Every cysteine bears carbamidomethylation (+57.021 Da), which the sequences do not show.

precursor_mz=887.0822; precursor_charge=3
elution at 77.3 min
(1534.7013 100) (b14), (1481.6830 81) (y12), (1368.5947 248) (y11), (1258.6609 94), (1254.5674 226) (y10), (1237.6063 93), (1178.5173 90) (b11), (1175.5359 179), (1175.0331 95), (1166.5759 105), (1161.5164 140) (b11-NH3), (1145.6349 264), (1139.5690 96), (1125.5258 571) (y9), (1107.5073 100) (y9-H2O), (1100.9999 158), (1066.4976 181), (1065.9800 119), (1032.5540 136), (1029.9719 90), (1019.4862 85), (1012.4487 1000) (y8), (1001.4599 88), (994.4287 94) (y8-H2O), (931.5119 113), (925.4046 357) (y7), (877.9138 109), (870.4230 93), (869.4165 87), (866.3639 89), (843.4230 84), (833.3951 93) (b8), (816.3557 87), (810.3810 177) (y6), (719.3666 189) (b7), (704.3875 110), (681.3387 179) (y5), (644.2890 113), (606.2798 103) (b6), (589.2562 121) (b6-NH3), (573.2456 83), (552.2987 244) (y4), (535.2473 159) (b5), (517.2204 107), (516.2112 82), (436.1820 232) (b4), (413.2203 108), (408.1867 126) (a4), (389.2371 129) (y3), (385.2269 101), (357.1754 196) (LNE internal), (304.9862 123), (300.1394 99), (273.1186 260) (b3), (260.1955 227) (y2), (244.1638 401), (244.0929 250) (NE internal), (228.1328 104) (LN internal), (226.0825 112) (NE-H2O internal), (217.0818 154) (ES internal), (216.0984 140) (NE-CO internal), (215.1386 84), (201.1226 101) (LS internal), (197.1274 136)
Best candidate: TGNYVALNESEINELSDEEYELK
Reliability: 99%
Elemental formula: C114H175N27O46
Calculated monoisotopic mass: 2658.2185 Da
Precursor mass error: +2.4 ppm
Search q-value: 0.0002
Precursor neutral mass: 2658.225 Da
Residues the ladder does not order: T1-N3, E9-E11, L22-K23

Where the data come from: Digestion: trypsin. Fragment spectra were generated by HCD and measured on Q Exactive HF-X.